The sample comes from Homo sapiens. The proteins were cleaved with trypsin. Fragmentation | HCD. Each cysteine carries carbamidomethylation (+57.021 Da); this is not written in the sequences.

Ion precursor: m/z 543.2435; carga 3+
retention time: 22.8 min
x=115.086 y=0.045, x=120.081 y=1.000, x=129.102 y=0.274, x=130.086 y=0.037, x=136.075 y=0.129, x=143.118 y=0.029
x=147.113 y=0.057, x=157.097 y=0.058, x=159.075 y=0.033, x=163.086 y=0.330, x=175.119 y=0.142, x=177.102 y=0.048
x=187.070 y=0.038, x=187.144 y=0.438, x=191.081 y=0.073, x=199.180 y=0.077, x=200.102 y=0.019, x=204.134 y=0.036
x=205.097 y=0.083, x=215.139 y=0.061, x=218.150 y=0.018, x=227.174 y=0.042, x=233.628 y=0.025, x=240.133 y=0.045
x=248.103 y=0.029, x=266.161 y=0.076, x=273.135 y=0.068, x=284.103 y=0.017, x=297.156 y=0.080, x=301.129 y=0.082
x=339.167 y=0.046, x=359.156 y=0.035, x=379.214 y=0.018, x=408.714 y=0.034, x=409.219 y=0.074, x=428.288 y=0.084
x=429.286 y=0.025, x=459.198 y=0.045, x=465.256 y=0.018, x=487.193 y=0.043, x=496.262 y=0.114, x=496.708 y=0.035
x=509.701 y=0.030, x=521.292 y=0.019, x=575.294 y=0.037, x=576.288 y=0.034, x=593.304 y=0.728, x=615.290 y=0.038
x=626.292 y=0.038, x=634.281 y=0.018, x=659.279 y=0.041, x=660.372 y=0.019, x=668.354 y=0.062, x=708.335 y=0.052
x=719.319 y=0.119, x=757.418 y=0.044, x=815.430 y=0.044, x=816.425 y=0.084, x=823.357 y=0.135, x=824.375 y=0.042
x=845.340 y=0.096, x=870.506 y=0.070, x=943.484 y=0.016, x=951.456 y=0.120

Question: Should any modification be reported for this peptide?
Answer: Yes. To be listed: carbamylation on the N-terminus.

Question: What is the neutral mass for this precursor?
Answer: Computed: 1626.709 Da. Method: (m/z − 1.00728) × 3.

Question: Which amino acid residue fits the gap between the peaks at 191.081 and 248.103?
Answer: The residue matching the gap of 57.022 is glycine (G), residue mass 57.021.

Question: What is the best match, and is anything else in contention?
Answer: [+43.0058]-FGEYHKDDPSSFR
Chance of being right: 99%
Competing matches: -

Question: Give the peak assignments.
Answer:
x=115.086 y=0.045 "?", x=120.081 y=1.000 "imm F", x=129.102 y=0.274 "?", x=130.086 y=0.037 "?", x=136.075 y=0.129 "imm Y", x=143.118 y=0.029 "?"
x=147.113 y=0.057 "?", x=157.097 y=0.058 "?", x=159.075 y=0.033 "int GE-CO", x=163.086 y=0.330 "a1+", x=175.119 y=0.142 "y1+", x=177.102 y=0.048 "?"
x=187.070 y=0.038 "int GE", x=187.144 y=0.438 "?", x=191.081 y=0.073 "b1+", x=199.180 y=0.077 "?", x=200.102 y=0.019 "?", x=204.134 y=0.036 "?"
x=205.097 y=0.083 "?", x=215.139 y=0.061 "?", x=218.150 y=0.018 "?", x=227.174 y=0.042 "?", x=233.628 y=0.025 "?", x=240.133 y=0.045 "?"
x=248.103 y=0.029 "b2+", x=266.161 y=0.076 "int HK", x=273.135 y=0.068 "int YH-CO", x=284.103 y=0.017 "?", x=297.156 y=0.080 "y5++", x=301.129 y=0.082 "int YH"
x=339.167 y=0.046 "?", x=359.156 y=0.035 "int KDD", x=379.214 y=0.018 "?", x=408.714 y=0.034 "?", x=409.219 y=0.074 "y3+", x=428.288 y=0.084 "?"
x=429.286 y=0.025 "?", x=459.198 y=0.045 "?", x=465.256 y=0.018 "?", x=487.193 y=0.043 "int GEYH", x=496.262 y=0.114 "?", x=496.708 y=0.035 "?"
x=509.701 y=0.030 "b8-NH3++", x=521.292 y=0.019 "?", x=575.294 y=0.037 "y5-H2O+", x=576.288 y=0.034 "?", x=593.304 y=0.728 "y5+", x=615.290 y=0.038 "?"
x=626.292 y=0.038 "y10++", x=634.281 y=0.018 "?", x=659.279 y=0.041 "?", x=660.372 y=0.019 "?", x=668.354 y=0.062 "?", x=708.335 y=0.052 "y6+"
x=719.319 y=0.119 "y12++", x=757.418 y=0.044 "?", x=815.430 y=0.044 "?", x=816.425 y=0.084 "?", x=823.357 y=0.135 "y7+", x=824.375 y=0.042 "?"
x=845.340 y=0.096 "?", x=870.506 y=0.070 "?", x=943.484 y=0.016 "?", x=951.456 y=0.120 "y8+"